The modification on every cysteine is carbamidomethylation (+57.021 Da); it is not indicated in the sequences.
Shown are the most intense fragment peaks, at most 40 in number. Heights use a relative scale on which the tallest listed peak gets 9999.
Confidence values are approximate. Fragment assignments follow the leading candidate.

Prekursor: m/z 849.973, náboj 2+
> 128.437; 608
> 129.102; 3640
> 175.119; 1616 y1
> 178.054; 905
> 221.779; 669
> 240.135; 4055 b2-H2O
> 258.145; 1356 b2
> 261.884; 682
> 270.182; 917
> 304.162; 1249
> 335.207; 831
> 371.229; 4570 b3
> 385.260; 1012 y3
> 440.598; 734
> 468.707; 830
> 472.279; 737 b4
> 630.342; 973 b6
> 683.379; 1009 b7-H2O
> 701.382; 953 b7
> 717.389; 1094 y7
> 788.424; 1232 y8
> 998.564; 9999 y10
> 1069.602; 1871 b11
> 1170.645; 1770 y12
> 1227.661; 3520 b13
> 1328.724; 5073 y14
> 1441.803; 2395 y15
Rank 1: EKLTGTAPIASSASPLR [0.99]
PTMs: none
Elemental formula: C73H127N21O25
Theoretical neutral mass: 1697.9312 Da
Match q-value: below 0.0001
Source protein: Uncharacterized protein (LtaPh_2214500, A0A640KHV4)
Protein positions: 359-375
Species: Leishmania tarentolae
Measured neutral mass: 1697.931 Da

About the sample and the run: The study covers Leishmania tarentolae and Trypanosoma cruzi cruzi. The protease here was trypsin. The spectra come from Q Exactive, and fragmentation was by HCD.